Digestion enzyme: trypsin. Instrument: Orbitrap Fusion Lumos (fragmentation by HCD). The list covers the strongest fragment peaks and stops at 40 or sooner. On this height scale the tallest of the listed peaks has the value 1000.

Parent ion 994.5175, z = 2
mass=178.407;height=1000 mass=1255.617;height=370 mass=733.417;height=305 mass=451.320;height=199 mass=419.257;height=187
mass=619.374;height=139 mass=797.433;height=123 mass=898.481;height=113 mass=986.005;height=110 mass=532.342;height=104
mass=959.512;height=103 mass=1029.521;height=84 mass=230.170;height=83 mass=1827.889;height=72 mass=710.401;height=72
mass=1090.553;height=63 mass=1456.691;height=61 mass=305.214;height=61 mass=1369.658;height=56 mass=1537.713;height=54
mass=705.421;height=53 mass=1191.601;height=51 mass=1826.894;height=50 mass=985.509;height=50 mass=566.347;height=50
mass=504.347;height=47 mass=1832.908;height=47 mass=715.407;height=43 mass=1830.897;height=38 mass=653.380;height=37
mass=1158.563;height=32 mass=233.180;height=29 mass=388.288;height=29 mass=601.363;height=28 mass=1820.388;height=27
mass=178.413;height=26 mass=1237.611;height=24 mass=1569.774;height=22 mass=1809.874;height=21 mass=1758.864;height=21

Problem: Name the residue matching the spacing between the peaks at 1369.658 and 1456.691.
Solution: Subtraction gives 87.033, which matches the residue mass of serine (S) (87.032).

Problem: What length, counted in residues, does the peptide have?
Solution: Length: 13 residues.

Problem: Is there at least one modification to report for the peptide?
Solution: Yes, list a TMTpro tag on the N-terminus and a TMTpro tag on K13.

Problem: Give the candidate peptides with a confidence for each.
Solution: (tmtpro)-NLSNPEMTSGSDK(tmtpro)
ID confidence: confident

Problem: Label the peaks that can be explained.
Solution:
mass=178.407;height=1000[unknown] mass=1255.617;height=370[y9] mass=733.417;height=305[b4] mass=451.320;height=199[y1] mass=419.257;height=187[b1]
mass=619.374;height=139[b3] mass=797.433;height=123[y5] mass=898.481;height=113[y6] mass=986.005;height=110[precursor-NH3 2+] mass=532.342;height=104[b2]
mass=959.512;height=103[b6] mass=1029.521;height=84[y7] mass=230.170;height=83[unknown] mass=1827.889;height=72[unknown] mass=710.401;height=72[y4]
mass=1090.553;height=63[b7] mass=1456.691;height=61[y11] mass=305.214;height=61[tag ion] mass=1369.658;height=56[y10] mass=1537.713;height=54[b12]
mass=705.421;height=53[a4] mass=1191.601;height=51[b8] mass=1826.894;height=50[unknown] mass=985.509;height=50[precursor-H2O 2+] mass=566.347;height=50[y2]
mass=504.347;height=47[a2] mass=1832.908;height=47[unknown] mass=715.407;height=43[b4-H2O] mass=1830.897;height=38[unknown] mass=653.380;height=37[y3]
mass=1158.563;height=32[y8] mass=233.180;height=29[unknown] mass=388.288;height=29[unknown] mass=601.363;height=28[b3-H2O] mass=1820.388;height=27[unknown]
mass=178.413;height=26[unknown] mass=1237.611;height=24[y9-H2O] mass=1569.774;height=22[y12] mass=1809.874;height=21[unknown] mass=1758.864;height=21[unknown]

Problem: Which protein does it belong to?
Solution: NF-kappa-B-repressing factor (NKRF, O15226), residues 184 to 196.

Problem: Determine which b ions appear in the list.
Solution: b1, b2, b3, b4, b6, b7, b8 and b12.